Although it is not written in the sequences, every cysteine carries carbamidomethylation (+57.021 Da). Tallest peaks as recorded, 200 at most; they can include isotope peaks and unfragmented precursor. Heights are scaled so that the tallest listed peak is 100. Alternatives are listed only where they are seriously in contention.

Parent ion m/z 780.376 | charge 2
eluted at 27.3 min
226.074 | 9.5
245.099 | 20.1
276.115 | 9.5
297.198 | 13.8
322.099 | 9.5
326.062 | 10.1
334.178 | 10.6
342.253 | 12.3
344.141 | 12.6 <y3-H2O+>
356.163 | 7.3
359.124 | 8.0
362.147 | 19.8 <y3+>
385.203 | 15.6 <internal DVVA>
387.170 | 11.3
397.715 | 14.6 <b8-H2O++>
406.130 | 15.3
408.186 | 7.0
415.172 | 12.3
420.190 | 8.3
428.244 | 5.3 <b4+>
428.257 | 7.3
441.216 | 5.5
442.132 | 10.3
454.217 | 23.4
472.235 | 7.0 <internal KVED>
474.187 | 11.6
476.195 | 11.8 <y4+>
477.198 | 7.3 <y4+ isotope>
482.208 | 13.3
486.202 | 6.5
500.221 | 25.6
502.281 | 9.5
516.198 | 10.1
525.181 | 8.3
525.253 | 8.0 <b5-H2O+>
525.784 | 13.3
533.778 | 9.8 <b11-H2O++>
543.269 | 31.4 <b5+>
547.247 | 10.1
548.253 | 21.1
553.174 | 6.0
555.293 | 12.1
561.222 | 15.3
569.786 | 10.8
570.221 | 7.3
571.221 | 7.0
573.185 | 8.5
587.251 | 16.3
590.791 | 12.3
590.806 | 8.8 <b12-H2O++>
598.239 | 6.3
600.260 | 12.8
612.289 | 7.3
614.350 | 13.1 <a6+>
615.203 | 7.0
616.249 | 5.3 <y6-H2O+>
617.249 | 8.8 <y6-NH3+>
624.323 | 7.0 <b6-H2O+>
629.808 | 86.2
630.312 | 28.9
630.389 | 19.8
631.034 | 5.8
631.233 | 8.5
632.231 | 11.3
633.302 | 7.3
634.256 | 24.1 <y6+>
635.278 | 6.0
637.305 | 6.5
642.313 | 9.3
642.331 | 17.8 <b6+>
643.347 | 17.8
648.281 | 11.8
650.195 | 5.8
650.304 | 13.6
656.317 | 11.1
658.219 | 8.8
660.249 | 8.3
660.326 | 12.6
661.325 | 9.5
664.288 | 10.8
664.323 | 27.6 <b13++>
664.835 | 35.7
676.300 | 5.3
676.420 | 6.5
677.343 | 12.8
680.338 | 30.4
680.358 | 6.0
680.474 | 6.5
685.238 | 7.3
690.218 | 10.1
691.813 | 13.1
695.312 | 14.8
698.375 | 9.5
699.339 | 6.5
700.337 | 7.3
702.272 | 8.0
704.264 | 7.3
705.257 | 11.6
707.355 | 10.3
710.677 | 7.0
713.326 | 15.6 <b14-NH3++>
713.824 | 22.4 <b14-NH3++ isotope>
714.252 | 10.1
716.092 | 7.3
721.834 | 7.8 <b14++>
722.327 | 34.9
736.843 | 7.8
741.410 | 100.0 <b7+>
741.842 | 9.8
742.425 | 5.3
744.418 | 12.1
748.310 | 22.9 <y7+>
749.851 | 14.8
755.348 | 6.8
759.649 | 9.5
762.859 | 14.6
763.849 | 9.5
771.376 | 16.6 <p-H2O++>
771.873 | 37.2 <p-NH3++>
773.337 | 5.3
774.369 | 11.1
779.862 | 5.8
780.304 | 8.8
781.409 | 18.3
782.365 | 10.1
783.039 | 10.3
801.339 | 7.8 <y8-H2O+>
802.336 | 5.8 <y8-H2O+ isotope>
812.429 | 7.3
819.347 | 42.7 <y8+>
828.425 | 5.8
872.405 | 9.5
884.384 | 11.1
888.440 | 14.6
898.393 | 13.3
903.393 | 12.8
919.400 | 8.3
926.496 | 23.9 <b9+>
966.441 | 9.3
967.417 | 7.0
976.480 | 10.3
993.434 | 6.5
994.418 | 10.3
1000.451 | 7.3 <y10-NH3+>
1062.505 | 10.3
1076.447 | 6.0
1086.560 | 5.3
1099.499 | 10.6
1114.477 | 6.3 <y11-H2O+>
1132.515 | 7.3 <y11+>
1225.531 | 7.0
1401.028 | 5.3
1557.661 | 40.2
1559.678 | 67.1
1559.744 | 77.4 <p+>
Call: AKVEDVVANGTNEDV [85%]; another sequence or form [15%]
PTMs: none; Molecular formula: C64H106N18O27; Theoretical neutral mass: 1558.7475 Da; Backbone bonds with an ion: 10 of 14

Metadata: Protease used: trypsin.